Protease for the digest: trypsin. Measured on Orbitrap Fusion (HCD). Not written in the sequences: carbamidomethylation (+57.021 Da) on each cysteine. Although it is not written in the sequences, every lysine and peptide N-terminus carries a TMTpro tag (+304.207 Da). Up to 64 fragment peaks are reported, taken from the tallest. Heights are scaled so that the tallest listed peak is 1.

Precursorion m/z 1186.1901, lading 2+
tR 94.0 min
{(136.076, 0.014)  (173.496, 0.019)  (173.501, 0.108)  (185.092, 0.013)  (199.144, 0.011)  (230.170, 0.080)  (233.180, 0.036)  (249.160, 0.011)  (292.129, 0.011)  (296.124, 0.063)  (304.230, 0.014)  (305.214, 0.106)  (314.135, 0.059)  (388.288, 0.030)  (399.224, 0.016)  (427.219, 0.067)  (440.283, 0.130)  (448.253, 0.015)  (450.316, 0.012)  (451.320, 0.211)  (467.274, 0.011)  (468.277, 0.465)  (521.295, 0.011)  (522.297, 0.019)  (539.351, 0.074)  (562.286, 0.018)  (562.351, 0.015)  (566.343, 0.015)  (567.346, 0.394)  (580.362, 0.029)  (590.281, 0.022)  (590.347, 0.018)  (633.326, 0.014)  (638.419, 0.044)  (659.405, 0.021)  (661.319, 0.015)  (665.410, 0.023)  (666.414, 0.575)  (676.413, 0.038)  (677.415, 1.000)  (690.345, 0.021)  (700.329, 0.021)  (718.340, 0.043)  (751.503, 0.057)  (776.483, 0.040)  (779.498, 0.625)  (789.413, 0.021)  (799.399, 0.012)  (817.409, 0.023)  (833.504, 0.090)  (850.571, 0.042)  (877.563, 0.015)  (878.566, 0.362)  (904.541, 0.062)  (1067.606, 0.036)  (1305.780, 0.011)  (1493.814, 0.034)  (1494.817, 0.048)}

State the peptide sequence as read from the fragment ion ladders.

The 2+ precursor at m/z 1186.1901 corresponds to a neutral mass of 2370.366 Da.

y fragments, read from the C-terminus, starting with one water and one proton (19.018):
y1 451.320: +432.302 = K(+304.21)
y2 580.362: +129.042 = E
y3 677.415: +97.053 = P
y4 776.483: +99.068 = V
y5 833.504: +57.021 = G
y6 904.541: +71.037 = A
y7 1067.606: +163.065 = Y
y ion 1493.814: +426.208 = a gap (residues unknown)
Whole peptide (MH+) minus the last y ion: 877.56 = a gap (residues unknown)

For the b series, read from the N-terminus and start from a proton (1.007):
b1 468.277: +467.270 = Y with the terminal +304.21
b2 567.346: +99.069 = V
b3 666.414: +99.068 = V
b4 779.498: +113.084 = L/I
b5 878.566: +99.068 = V

So far the sequence reads YVVLV[gap 426.208]YAGVPEK, with masses in place of the unread parts. Each L may be isoleucine.

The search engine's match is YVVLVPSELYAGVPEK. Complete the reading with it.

426.208: PSEL, 426.211 by calculation
Its calculated mass is 2370.370 Da, and the precursor gives 2370.366.

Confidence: near certain, 99%
Interpreted peaks: 136.076 = Imm-Y, 185.092 = internal PS, 199.144 = internal VV, 292.129 = internal YAG, 296.124 = internal PSE-H2O, 305.214 = whole tag, 314.135 = internal PSE, 427.219 = internal PSEL, 440.283 = a1, 451.320 = y1, 468.277 = b1, 539.351 = a2, 562.351 = y2-H2O, 567.346 = b2, 580.362 = y2, 590.281 = internal PSELY, 638.419 = a3, 659.405 = y3-H2O, 661.319 = internal PSELYA, 666.414 = b3, 677.415 = y3, 751.503 = a4, 776.483 = y4, 779.498 = b4, 833.504 = y5, 850.571 = a5, 878.566 = b5, 904.541 = y6, 1067.606 = y7, 1493.814 = y11, 1494.817 = y11 M+1